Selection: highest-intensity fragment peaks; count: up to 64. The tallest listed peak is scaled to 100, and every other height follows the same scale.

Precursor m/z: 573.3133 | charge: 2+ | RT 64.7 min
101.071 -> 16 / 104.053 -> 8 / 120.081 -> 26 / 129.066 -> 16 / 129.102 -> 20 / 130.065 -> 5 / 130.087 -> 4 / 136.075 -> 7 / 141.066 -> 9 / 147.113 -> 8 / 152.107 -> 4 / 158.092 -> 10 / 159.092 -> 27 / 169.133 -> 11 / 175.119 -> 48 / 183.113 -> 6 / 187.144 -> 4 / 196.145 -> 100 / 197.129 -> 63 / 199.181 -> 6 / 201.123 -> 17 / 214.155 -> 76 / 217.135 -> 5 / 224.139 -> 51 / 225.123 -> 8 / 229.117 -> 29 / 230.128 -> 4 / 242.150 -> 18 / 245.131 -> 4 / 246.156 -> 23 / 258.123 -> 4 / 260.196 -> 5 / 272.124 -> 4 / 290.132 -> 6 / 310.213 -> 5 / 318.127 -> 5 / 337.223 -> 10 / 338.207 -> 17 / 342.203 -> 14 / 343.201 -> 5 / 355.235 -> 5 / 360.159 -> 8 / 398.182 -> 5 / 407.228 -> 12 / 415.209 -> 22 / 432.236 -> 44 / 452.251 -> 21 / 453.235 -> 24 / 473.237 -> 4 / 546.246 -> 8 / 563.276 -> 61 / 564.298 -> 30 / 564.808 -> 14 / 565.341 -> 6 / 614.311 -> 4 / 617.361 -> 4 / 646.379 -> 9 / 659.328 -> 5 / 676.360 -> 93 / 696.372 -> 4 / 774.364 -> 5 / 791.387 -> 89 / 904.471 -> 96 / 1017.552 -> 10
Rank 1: QLLDLMWAR (99%)
PTMs: none; Calculated mass: 1144.6063 Da; Intensity explained: 69%; Bonds covered: 8 of 8; Protein: BRWD3 (BRWD3, Q9VC96); Position in protein: 1382-1390; Residues the ladder does not order: none
Ions assigned: 101.07 -> a1, 104.05 -> immonium M, 158.09 -> y1-NH3, 159.09 -> immonium W, 175.12 -> y1, 201.12 -> internal LD-CO, 214.16 -> a2, 217.14 -> internal LM-CO, 224.14 -> b2-H2O, 225.12 -> b2-NH3, 229.12 -> internal LD, 230.13 -> internal WA-CO, 242.15 -> b2, 245.13 -> internal LM, 246.16 -> y2, 258.12 -> internal WA, 290.13 -> internal MW-CO, 318.13 -> internal MW, 337.22 -> b3-H2O, 338.21 -> b3-NH3, 342.20 -> internal LLD, 355.24 -> b3, 360.16 -> internal DLM, 415.21 -> y3-NH3, 432.24 -> y3, 452.25 -> b4-H2O, 453.24 -> b4-NH3, 546.25 -> y4-NH3, 563.28 -> y4, 659.33 -> y5-NH3, 676.36 -> y5, 696.37 -> b6-H2O, 774.36 -> y6-NH3, 791.39 -> y6, 904.47 -> y7, 1017.55 -> y8

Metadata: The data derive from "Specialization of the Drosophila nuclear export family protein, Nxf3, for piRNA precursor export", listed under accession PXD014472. The sample was obtained from Drosophila melanogaster. The study asks how piRNA precursors from dual-strand clusters in Drosophila ovaries are exported from the nucleus, and identifies Bootlegger and Nxf3 as required factors. Nxf3 was immunoprecipitated from wild-type ovaries and its co-purifying proteins were identified by mass spectrometry. The protease used was trypsin. How were the spectra acquired? On Q Exactive HF, using HCD.